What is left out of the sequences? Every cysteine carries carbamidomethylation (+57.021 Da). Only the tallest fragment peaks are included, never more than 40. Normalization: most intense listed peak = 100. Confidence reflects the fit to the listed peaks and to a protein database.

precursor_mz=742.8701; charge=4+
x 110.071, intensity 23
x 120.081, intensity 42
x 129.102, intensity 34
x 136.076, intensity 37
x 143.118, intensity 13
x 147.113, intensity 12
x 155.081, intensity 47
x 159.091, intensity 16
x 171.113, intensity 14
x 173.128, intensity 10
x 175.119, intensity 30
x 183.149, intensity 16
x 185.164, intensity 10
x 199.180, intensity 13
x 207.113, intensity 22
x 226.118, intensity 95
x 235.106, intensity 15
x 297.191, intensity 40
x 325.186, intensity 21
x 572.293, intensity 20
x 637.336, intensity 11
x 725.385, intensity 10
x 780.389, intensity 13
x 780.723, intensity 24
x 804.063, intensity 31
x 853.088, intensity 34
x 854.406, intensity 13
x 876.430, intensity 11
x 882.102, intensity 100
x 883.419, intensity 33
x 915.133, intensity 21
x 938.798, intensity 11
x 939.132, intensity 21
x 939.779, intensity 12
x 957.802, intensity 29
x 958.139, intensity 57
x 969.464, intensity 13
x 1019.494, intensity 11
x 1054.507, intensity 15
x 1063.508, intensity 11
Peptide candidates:
#1 PGAVSFADVAVYFSREEWGCLRPAQR [0.90]
Modifications: only the fixed ones; Molecular formula: C133H198N38O38S; Monoisotopic mass: 2967.4450 Da; Precursor error: +2.1 ppm; Backbone bonds with an ion: 9 of 25; Stretches of unproven order: D8-E17, W18-Q25
Fragment assignments: {"175.119": "y1", "572.293": "y9²⁺", "780.389": "y19³⁺", "804.063": "y20³⁺", "853.088": "y21³⁺", "882.102": "y22³⁺", "915.133": "y23³⁺", "938.798": "y24³⁺", "957.802": "y25³⁺", "155.081": "b2", "226.118": "b3", "325.186": "b4", "969.464": "y15-NH3²⁺", "1054.507": "y17-NH3²⁺", "297.191": "a4", "143.118": "internal AV-CO", "171.113": "internal AV", "207.113": "internal SF-CO", "235.106": "internal SF", "120.081": "immonium F", "136.076": "immonium Y", "159.091": "immonium W", "780.723": "y19³⁺ iso1", "939.132": "y24³⁺ iso1", "958.139": "y25³⁺ iso1"}

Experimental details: Recorded for this sample: run type: standard. Fragmented using HCD. Sample: chemically synthesised peptides.